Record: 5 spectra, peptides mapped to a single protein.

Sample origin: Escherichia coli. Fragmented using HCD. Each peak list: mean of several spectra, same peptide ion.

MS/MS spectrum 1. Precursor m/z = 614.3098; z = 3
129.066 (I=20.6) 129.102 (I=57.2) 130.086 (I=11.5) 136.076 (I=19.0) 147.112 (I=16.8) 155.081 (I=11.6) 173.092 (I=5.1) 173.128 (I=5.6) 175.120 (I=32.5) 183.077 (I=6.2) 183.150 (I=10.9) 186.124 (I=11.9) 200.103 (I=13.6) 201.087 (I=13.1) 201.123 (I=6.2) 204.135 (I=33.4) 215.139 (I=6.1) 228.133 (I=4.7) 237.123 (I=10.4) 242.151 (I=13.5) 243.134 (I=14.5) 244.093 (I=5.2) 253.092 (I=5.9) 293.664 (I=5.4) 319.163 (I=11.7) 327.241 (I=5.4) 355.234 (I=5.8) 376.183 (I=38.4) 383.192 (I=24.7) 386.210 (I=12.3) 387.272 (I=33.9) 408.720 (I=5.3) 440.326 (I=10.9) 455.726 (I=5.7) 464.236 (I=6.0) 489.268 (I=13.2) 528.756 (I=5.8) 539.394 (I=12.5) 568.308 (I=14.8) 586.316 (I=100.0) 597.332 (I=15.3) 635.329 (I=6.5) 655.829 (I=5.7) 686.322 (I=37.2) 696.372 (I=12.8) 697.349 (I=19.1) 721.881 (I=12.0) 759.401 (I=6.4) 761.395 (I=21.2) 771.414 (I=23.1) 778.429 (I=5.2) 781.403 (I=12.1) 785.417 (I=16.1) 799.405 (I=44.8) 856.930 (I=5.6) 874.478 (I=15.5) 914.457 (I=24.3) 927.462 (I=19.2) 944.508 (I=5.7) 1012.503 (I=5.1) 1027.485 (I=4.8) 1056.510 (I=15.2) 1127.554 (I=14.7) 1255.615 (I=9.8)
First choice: GAADRTNLQEAQPLGN[Deamidated]GK [high, 99%]
Annotated peaks: {"y6": 586.32, "y1-H2O": 129.10, "b8": 799.41, "y4": 376.18, "b7": 686.32, "y2": 204.14, "PLGN[Deamidated] internal": 383.19, "y9": 914.46, "a8": 771.41, "b2": 129.07, "b9": 927.46, "y7-NH3": 697.35, "y1": 147.11, "y8": 785.42, "b10": 1056.51, "b11": 1127.55, "b3": 200.10, "LQ internal": 242.15, "y5": 489.27, "EA internal": 201.09, "b8-H2O": 781.40, "y2-H2O": 186.12, "y3": 319.16, "y1-NH3": 130.09, "b12": 1255.62, "y12²⁺": 635.33, "EA-H2O internal": 183.08, "b9²⁺": 464.24, "b10²⁺": 528.76, "b9-NH3²⁺": 455.73, "y16²⁺": 856.93, "y6²⁺": 293.66, "EA-CO internal": 173.09, "NL internal": 228.13}

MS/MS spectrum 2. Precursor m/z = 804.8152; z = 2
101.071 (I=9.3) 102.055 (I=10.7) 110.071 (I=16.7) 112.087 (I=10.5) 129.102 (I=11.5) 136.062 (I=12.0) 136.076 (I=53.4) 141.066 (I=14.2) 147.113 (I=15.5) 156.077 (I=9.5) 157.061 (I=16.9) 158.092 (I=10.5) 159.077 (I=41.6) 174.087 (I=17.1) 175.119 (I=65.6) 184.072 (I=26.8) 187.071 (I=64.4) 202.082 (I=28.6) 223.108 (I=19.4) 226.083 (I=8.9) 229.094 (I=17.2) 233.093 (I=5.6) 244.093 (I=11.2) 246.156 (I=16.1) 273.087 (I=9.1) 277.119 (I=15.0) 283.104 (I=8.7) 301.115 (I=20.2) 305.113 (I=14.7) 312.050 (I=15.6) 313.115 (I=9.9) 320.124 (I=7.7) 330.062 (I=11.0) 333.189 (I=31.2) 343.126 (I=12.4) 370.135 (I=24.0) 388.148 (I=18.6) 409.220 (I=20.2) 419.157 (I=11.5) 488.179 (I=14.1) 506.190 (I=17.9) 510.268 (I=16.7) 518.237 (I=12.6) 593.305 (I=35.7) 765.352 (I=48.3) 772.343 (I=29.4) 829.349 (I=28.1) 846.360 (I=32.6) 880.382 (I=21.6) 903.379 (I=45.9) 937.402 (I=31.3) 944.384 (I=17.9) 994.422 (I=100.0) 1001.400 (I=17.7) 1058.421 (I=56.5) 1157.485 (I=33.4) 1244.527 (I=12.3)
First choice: GENSYGGN[Deamidated]GDM[Oxidation]TYAR [high, 99%]
Annotated peaks: {"y10-CH4SO": 994.42, "y1": 175.12, "b2": 187.07, "y10": 1058.42, "Y immonium": 136.08, "y7-CH4SO": 765.35, "a2": 159.08, "y5-CH4SO": 593.31, "y11-CH4SO": 1157.49, "y9-CH4SO": 937.40, "y7": 829.35, "b4-H2O": 370.14, "y8-CH4SO": 880.38, "b3": 301.12, "y3": 409.22, "b4": 388.15, "y8": 944.38, "y9": 1001.40, "y4": 510.27, "y2": 246.16, "y12-CH4SO": 1244.53, "E immonium": 102.06, "y1-NH3": 158.09, "R-NH3 immonium": 112.09, "b3-H2O": 283.10}

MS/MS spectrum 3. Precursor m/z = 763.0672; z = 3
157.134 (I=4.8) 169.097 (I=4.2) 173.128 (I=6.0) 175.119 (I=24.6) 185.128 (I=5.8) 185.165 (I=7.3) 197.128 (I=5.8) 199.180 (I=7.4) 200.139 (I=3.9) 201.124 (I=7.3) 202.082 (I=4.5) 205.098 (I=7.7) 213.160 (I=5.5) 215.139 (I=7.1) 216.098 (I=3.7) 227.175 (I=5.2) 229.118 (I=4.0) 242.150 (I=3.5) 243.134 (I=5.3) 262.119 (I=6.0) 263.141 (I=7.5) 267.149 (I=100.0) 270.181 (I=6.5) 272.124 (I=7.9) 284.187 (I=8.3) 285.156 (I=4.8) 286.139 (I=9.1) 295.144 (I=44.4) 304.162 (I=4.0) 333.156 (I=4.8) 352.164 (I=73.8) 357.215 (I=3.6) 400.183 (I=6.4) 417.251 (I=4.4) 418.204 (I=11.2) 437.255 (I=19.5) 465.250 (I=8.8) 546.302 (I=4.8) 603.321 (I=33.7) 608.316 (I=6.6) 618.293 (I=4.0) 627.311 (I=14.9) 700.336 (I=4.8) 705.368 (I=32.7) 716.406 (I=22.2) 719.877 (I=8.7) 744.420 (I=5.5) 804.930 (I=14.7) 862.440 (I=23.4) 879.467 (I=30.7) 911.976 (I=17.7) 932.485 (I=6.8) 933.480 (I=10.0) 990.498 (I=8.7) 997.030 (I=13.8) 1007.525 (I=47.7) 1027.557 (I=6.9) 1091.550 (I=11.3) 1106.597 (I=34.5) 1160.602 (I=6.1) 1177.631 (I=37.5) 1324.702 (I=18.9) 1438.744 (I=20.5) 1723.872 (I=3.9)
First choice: FFGLVDGLNFAVQYLGKNER [high, 99%]
Annotated peaks: {"a2": 267.15, "b3": 352.16, "y8": 1007.53, "b2": 295.14, "y10": 1177.63, "y9": 1106.60, "y5": 603.32, "y7": 879.47, "y1": 175.12, "y15²⁺": 862.44, "y6": 716.41, "y12": 1438.74, "a4": 437.26, "y11": 1324.70, "y16²⁺": 911.98, "y14²⁺": 804.93, "y18²⁺": 997.03, "y3": 418.20, "DGL internal": 286.14, "b4": 465.25, "y8-NH3": 990.50, "y12²⁺": 719.88, "VDG internal": 272.12, "FG internal": 205.10, "LV-CO internal": 185.17, "GLV internal": 270.18, "DGLN internal": 400.18, "y10-NH3": 1160.60, "NF internal": 262.12, "LV internal": 213.16, "NFA internal": 333.16, "GLN internal": 285.16, "y4": 546.30, "FGLV internal": 417.25, "y2": 304.16, "y15": 1723.87}

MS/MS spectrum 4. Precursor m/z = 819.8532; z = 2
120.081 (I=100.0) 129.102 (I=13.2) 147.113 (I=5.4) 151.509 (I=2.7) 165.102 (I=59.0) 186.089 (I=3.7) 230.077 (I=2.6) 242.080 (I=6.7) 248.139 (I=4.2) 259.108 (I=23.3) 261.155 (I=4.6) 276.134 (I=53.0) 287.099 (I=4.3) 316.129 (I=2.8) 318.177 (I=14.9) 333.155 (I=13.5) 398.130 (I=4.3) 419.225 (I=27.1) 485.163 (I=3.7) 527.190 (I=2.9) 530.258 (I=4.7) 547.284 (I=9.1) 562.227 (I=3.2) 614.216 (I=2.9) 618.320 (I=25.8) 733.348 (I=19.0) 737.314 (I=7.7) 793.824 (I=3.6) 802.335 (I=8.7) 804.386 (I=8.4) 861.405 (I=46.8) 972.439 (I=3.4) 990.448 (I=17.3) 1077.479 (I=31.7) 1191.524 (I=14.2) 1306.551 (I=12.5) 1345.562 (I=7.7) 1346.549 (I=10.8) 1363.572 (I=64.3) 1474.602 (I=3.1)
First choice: FQGN[Deamidated]NSEGADAQTGNK [fairly high, 95%]
Annotated peaks: {"F immonium": 120.08, "y14": 1363.57, "b2": 276.13, "y9": 861.41, "y11": 1077.48, "y4": 419.23, "y6": 618.32, "b2-NH3": 259.11, "y7": 733.35, "y10": 990.45, "y3": 318.18, "y12": 1191.52, "b3": 333.16, "y1-H2O": 129.10, "y13": 1306.55, "y14-NH3": 1346.55, "y5": 547.28, "y8": 804.39, "y15-H2O²⁺": 737.31, "y14-H2O": 1345.56, "y1": 147.11, "y5-NH3": 530.26, "y2": 261.16, "GN[Deamidated]N internal": 287.10, "a2": 248.14, "QG internal": 186.09, "y10-H2O": 972.44, "b5": 562.23, "b3-NH3": 316.13, "N[Deamidated]N internal": 230.08}

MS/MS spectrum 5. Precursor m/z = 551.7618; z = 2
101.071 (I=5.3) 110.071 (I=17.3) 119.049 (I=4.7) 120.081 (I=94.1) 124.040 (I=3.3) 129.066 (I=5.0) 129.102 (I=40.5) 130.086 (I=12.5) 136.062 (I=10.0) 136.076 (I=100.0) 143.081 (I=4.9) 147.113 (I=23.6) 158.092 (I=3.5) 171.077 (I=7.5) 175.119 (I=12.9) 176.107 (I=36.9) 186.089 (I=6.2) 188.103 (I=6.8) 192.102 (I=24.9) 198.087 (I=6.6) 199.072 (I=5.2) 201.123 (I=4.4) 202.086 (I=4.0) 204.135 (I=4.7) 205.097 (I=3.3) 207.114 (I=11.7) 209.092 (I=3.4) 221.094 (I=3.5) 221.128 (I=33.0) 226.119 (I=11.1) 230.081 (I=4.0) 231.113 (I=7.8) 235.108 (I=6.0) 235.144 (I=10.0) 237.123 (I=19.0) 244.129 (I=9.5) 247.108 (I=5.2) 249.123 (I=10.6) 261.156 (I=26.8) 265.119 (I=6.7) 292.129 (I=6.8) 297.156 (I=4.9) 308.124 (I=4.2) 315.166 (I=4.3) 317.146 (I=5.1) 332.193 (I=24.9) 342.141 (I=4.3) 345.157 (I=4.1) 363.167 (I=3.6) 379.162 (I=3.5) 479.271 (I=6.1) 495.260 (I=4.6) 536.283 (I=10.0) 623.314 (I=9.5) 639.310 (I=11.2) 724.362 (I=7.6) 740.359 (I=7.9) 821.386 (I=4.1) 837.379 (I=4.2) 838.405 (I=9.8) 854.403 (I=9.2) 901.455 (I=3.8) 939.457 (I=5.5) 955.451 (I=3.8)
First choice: FTNTSGF[Oxidation]ANK [high, 99%]
Annotated peaks: {"F immonium": 120.08, "y1-H2O": 129.10, "a2": 221.13, "y2": 261.16, "y3": 332.19, "y1": 147.11, "y1-NH3": 130.09, "y6": 639.31, "b2": 249.12, "y2-NH3": 244.13, "y8": 854.40, "y7": 740.36, "b2-H2O": 231.11, "GF[Oxidation]A internal": 292.13, "TNT internal": 317.15, "y4": 495.26, "y3-NH3": 315.17, "y8-NH3": 837.38, "SGF[Oxidation] internal": 308.12, "b3-H2O": 345.16, "y9": 955.45, "b3": 363.17, "SGF[Oxidation]A internal": 379.16}

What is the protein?
Outer membrane porin F (ompF, P02931).

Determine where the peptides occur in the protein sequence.
GENSYGGNGDMTYAR (50-64), FQGNNSEGADAQTGNK (87-102), FFGLVDGLNFAVQYLGKNER (166-185), GAADRTNLQEAQPLGNGK (214-231), FTNTSGFANK (266-275).

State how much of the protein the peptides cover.
In residues: 79 of 362, or 22%.